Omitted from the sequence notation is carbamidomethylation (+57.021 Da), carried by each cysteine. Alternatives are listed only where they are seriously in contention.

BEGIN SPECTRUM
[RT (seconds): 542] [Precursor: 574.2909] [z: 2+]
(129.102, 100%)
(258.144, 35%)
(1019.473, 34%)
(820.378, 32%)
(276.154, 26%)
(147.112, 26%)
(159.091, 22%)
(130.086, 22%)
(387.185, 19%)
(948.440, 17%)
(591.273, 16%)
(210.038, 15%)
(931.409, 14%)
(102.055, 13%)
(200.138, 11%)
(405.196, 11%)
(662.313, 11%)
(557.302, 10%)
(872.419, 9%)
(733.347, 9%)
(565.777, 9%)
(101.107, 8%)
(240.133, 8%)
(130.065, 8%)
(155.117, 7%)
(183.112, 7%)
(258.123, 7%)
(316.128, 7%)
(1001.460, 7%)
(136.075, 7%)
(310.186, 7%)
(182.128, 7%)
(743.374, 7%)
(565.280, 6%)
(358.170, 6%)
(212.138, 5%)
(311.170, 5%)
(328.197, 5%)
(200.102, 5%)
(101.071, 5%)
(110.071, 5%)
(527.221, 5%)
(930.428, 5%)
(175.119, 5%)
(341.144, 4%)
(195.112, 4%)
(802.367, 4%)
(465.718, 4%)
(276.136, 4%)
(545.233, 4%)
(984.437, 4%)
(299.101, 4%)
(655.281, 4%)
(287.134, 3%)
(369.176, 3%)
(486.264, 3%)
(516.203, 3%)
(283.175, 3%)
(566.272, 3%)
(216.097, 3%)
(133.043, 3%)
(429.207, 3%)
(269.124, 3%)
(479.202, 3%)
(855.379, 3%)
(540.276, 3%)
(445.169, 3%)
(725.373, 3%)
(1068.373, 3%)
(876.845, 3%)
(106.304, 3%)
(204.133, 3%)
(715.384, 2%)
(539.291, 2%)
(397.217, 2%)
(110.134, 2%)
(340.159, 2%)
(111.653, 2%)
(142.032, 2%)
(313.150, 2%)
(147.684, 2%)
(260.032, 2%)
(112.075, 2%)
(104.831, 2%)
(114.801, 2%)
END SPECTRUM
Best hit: KAQSAAWEEK
Certainty: very strong
Modifications: none
Calculated monoisotopic mass: 1146.5669 Da
Backbone bonds with an ion: 9 of 9
Measured neutral mass: 1146.567 Da
Peaks accounted for: [(147.112, "y1"), (276.154, "y2"), (405.196, "y3"), (591.273, "y4"), (662.313, "y5"), (733.347, "y6"), (820.378, "y7"), (948.440, "y8"), (1019.473, "y9"), (200.138, "b2"), (328.197, "b3"), (486.264, "b5"), (557.302, "b6"), (743.374, "b7"), (872.419, "b8"), (1001.460, "b9"), (129.102, "y1-18"), (130.086, "y1-17"), (258.144, "y2-18"), (387.185, "y3-18"), (358.170, "y6-18^2+"), (802.367, "y7-18"), (930.428, "y8-18"), (931.409, "y8-17"), (465.718, "y8-18^2+"), (182.128, "b2-18"), (183.112, "b2-17"), (310.186, "b3-18"), (311.170, "b3-17"), (397.217, "b4-18"), (539.291, "b6-18"), (540.276, "b6-17"), (725.373, "b7-18"), (984.437, "b9-17"), (101.107, "a1"), (715.384, "a7"), (565.280, "p-18^2+"), (565.777, "p-17^2+"), (200.102, "int. AQ"), (216.097, "int. QS"), (258.123, "int. AW"), (269.124, "int. AQS-18"), (287.134, "int. AQS"), (316.128, "int. WE"), (445.169, "int. WEE"), (516.203, "int. AWEE"), (101.071, "Q immonium"), (102.055, "E immonium"), (159.091, "W immonium")]

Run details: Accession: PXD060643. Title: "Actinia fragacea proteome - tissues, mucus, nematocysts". organism=Actinia fragacea. The proteins were cleaved with trypsin. Acquired on Q Exactive HF.